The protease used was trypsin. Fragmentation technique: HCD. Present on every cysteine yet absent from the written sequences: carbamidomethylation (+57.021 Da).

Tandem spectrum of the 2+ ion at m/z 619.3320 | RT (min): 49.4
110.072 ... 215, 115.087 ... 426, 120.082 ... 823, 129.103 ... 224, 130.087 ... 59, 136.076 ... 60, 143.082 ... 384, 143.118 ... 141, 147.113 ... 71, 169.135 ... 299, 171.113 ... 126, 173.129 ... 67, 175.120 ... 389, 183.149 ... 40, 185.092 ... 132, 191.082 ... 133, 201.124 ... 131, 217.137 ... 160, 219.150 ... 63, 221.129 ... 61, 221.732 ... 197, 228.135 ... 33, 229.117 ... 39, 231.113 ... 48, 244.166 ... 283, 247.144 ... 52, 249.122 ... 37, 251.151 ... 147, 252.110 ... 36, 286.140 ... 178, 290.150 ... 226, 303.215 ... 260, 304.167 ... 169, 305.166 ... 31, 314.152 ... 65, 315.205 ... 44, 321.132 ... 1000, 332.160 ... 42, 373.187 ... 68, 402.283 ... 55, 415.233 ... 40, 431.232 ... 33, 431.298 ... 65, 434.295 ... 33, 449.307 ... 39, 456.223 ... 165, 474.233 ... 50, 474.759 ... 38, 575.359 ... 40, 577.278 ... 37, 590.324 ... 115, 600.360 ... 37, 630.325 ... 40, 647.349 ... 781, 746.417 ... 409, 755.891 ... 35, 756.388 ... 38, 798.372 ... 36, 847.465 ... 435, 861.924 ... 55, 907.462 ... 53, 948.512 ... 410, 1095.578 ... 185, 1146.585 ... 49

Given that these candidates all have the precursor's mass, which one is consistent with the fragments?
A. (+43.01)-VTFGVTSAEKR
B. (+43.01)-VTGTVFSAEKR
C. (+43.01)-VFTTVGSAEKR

Candidate C, (+43.01)-VFTTVGSAEKR. The matched b and y ions number 6 for A, 5 for B and 11 for C.

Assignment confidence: 0.99
Peak annotations: immonium F = 120.082, y6 = 647.349, y8 = 847.465, a1 = 115.087, y9 = 948.512, y7 = 746.417, y1 = 175.120, b1 = 143.082, y2 = 303.215, b2 = 290.150, y10 = 1095.578, int TV = 201.124, y5 = 590.324, b3-H2O = 373.187, int TV-CO = 173.129, int FT-CO = 221.129, b4-H2O = 474.233, int FT-H2O = 231.113, b6-H2O = 630.325, y3-NH3 = 415.233, y9²⁺ = 474.759, int FT = 249.122